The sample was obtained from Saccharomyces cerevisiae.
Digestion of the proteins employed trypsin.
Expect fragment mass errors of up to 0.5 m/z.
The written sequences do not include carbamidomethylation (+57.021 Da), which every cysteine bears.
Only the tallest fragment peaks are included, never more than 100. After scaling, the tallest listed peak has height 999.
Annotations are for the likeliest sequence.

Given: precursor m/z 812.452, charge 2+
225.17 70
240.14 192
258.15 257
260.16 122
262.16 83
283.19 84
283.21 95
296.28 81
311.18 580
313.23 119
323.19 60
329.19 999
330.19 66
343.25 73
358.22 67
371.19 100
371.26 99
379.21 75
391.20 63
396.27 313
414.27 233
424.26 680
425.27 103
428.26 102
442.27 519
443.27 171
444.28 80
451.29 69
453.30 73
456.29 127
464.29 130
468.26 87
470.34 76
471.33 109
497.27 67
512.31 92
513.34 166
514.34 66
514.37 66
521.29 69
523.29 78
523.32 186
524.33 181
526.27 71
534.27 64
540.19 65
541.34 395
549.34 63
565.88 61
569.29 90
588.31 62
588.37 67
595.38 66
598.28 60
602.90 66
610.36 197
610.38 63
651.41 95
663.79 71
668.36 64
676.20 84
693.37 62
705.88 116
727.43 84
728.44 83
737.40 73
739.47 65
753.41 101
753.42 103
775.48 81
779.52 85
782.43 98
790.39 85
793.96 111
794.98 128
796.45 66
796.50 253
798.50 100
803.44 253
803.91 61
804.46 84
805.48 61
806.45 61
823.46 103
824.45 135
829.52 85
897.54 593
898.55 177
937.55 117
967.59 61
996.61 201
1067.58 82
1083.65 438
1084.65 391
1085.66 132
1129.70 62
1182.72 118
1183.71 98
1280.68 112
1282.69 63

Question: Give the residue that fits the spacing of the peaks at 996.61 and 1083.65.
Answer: Here the gap is 87.04, a match for serine (S) with its residue mass of 87.03.

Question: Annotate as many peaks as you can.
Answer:
ion	m/z
b2-H2O+	240.14
b2+	258.15
b3-H2O+	311.18
b3+	329.19
a4+	414.27
b4-H2O+	424.26
b4+	442.27
b4+ M+1	443.27
y3-NH3+	456.29
a5+	513.34
b5-H2O+	523.32
b5+	541.34
y4-NH3+	569.29
b6-H2O+	610.36
b7+	727.43
y6+	796.50
precursor-H2O++	803.44
y7+	897.54
y7+ M+1	898.55
y8+	996.61
y9+	1083.65
y10+	1182.72
y10+ M+1	1183.71

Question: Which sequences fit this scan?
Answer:
- EQAIVSVTPLLYYK, 99%

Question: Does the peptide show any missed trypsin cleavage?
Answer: None were missed.

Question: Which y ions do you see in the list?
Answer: y6, y7, y8, y9 and y10.